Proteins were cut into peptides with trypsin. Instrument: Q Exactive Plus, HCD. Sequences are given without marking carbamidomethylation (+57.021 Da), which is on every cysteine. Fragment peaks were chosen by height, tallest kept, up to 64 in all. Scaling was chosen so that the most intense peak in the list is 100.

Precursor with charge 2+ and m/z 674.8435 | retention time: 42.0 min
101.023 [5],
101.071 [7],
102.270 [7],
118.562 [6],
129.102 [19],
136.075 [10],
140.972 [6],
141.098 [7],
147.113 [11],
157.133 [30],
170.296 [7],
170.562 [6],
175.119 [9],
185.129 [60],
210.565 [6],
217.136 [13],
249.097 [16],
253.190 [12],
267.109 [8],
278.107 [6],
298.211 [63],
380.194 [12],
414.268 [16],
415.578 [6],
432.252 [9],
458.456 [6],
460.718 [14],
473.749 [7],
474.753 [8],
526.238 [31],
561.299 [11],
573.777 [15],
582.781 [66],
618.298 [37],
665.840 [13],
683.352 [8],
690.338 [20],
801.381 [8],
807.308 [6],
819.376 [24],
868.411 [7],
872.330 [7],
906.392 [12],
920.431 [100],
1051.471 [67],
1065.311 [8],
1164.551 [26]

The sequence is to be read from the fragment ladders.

The neutral mass is 1347.672 Da for the 2+ precursor at m/z 674.8435.

y series, C-terminal end first, starting from the mass of water plus a proton (19.018):
y1 147.113: +128.095 = K
y3 432.252: +285.139 = a gap that may be E + R, or V + W (this step gives no order)
y4 561.299: +129.047 = E
y5 690.338: +129.039 = E
y6 819.376: +129.038 = E
y7 920.431: +101.055 = T
y8 1051.471: +131.040 = M
y9 1164.551: +113.080 = L/I
Spacing between the final y ion and MH+: 184.13 = a gap that may be A + L/I (this step gives no order)

For the b series, read from the N-terminus and start from a proton (1.007):
b2 185.129: +184.122 = a gap that may be A + L/I (this step gives no order)
b3 298.211: +113.082 = L/I

So far the sequence reads (184.122 Da)LMTEEE(285.139 Da)K, with masses in place of the unread parts. Leu and Ile weigh the same, so both are written L.

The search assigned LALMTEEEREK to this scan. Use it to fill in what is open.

The gap of 184.122 is LA, calculated 184.121.
The gap of 285.139 is RE, calculated 285.144.
Peptide mass: 1347.670 Da (calculated).

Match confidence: 0.99
Annotated peaks: y1-H2O 129.102, y1 147.113, a2 157.133, b2 185.129, b3 298.211, y3 432.252, y7 2+ 460.718, y8 2+ 526.238, y4 561.299, y9-H2O 2+ 573.777, y9 2+ 582.781, y10 2+ 618.298, precursor-H2O 2+ 665.840, y5 690.338, y6 819.376, y7 920.431, y8 1051.471, y9 1164.551